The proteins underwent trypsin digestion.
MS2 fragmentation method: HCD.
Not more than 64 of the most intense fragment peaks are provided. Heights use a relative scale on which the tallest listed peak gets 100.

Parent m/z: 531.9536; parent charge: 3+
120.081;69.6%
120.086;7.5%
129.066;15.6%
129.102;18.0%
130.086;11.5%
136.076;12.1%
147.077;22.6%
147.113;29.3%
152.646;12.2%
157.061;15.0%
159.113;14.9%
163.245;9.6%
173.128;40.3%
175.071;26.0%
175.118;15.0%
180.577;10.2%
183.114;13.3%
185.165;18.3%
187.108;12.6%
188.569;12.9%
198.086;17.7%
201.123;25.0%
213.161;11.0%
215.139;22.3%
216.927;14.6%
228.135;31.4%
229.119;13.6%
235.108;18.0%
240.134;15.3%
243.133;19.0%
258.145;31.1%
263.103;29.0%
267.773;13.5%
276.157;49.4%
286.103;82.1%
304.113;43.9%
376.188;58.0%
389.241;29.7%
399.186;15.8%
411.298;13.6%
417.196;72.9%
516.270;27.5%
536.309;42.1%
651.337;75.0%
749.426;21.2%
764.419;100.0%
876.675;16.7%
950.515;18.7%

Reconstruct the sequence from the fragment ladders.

The neutral mass is 1592.839 Da for the 3+ precursor at m/z 531.9536.

y series, C-terminal end first, starting from the mass of water plus a proton (19.018):
y1 147.113: +128.095 = K
y2 276.157: +129.044 = E
y3 389.241: +113.084 = L/I
y4 536.309: +147.068 = F
y5 651.337: +115.028 = D
y6 764.419: +113.082 = L/I
y 950.515: +186.096 = a gap (could be W, or S + V, in either order)
Last y ion to MH+: 643.33 = unidentified residues

b ions in order from the N-terminus, measured from a proton (1.007):
b2 175.071: +174.064 = tentatively S + S
b3 304.113: +129.042 = E
b4 417.196: +113.083 = L/I
b5 516.270: +99.074 = V

The complement of y 950.515 lies 128.07 from b 516.270: Q

The steps fix (174.064 Da)ELVQ(186.096 Da)LDFLEK, where a mass stands for residues that they leave open. Read L as L or I.

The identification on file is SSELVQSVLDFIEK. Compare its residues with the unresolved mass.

174.064: SS, 174.064 by calculation
186.096: SV, 186.100 by calculation
Whole peptide: calculated 1592.830 Da, measured 1592.839.

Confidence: 99%
Fragment ions:
120.081,F immonium
129.102,y1-18
130.086,y1-17
147.077,a2
147.113,y1
157.061,b2-18
159.113,internal SV-28
175.071,b2
185.165,internal LV-28
187.108,internal SV
201.123,internal LD-28
213.161,internal LV
215.139,internal EL-28
228.135,internal VQ
229.119,internal LD
235.108,internal DF-28
243.133,internal EL
258.145,y2-18
263.103,internal DF
276.157,y2
286.103,b3-18
304.113,b3
376.188,internal LDF
389.241,y3
399.186,b4-18
417.196,b4
516.270,b5
536.309,y4
651.337,y5
764.419,y6
950.515,y8